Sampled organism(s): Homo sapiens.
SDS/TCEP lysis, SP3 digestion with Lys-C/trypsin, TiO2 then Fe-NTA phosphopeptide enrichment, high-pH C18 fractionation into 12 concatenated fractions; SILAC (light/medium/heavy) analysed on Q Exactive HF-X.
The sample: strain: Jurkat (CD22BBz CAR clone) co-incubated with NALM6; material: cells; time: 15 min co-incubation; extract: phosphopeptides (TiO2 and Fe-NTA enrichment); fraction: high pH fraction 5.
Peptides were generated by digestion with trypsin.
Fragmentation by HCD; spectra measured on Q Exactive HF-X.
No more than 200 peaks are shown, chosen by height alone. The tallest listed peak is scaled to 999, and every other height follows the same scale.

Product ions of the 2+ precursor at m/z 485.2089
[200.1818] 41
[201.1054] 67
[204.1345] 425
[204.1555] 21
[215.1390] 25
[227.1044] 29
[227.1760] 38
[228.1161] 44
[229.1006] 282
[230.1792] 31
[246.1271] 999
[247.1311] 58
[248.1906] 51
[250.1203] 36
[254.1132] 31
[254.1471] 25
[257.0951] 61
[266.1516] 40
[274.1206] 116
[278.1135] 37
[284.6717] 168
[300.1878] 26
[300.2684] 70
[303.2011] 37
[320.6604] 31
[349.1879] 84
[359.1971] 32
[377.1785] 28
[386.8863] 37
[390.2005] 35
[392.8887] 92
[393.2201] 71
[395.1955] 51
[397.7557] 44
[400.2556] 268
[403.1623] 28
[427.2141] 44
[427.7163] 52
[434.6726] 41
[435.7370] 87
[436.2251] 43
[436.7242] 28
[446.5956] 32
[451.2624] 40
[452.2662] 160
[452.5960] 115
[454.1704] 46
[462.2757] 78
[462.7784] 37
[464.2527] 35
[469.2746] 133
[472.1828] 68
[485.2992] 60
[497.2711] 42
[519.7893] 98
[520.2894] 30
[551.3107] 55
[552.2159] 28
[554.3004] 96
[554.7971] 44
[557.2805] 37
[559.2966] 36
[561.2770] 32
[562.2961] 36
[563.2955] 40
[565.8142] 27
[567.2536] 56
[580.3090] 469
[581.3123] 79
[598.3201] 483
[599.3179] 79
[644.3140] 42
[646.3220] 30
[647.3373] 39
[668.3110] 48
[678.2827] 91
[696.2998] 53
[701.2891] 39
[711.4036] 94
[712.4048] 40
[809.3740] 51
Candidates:
1. C(cam)LES(ph)PVGK (0.99)
Mods: carbamidomethylation on C1 and phosphorylation on S4
Chemical formula: C37H65N10O16PS
Theoretical neutral mass: 968.4038 Da
Matched intensity: 46%
Bonds covered: 6 of 7
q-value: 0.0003
Measured neutral mass: 968.403 Da
Stretches of unproven order: G7-K8
Assigned peaks: 204.1345 y2, 303.2011 y3, 400.2556 y4, 567.2536 y5, 696.2998 y6, 809.3740 y7, 274.1206 b2, 403.1623 b3, 469.2746 y5-H3PO4, 598.3201 y6-H3PO4, 678.2827 y6-H2O, 711.4036 y7-H3PO4, 472.1828 b4-H3PO4, 668.3110 b6-H3PO4, 246.1271 a2, 436.2251 parent-H3PO4++, 254.1471 int. PVG, 247.1311 a2 isotope, 436.7242 parent-H3PO4++ isotope, 599.3179 y6-H3PO4 isotope, 712.4048 y7-H3PO4 isotope